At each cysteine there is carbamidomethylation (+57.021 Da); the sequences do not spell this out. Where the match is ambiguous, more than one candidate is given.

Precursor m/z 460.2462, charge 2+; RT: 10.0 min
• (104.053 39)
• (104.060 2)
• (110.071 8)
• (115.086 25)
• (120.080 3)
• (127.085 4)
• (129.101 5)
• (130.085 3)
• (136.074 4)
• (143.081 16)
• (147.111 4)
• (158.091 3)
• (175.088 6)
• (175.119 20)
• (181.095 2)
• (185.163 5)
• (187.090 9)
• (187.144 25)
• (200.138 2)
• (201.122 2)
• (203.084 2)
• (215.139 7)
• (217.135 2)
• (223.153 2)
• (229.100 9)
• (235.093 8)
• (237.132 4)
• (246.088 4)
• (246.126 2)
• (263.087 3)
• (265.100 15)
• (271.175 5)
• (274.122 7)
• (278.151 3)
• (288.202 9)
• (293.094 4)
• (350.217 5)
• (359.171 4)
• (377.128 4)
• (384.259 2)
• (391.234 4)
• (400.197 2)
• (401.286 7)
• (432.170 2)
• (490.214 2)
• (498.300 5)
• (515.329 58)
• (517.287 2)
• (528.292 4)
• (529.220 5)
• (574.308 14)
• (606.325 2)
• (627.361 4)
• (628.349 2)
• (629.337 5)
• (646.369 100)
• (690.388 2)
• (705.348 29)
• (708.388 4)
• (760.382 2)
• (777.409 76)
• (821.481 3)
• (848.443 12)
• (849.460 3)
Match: AAMMNLLR
Certainty: confident, 99%
Calculated mass: 918.4779 Da; Precursor mass error: -0.1 ppm; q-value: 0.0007; Residues whose order the peaks leave open: none
Fragment assignments:
m/z 646.369: y5
m/z 777.409: y6
m/z 515.329: y4
m/z 104.053: Imm-M
m/z 115.086: a2
m/z 175.119: y1
m/z 143.081: b2
m/z 848.443: y7
m/z 288.202: y2
m/z 235.093: int MM-CO
m/z 274.122: b3
m/z 401.286: y3
m/z 175.088: int AM-CO
m/z 629.337: y5-NH3
m/z 498.300: y4-NH3
m/z 271.175: y2-NH3
m/z 377.128: int MMN
m/z 246.088: int MN
m/z 359.171: int MNL
m/z 263.087: int MM
m/z 158.091: y1-NH3
m/z 203.084: int AM
m/z 246.126: a3
m/z 490.214: int MMNL
m/z 384.259: y3-NH3
m/z 760.382: y6-NH3

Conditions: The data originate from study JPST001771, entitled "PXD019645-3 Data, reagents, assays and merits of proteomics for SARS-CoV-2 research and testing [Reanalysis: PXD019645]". Sample conditions: material: cells. Proteins were proteolysed with trypsin. Instrument: Orbitrap Fusion Lumos.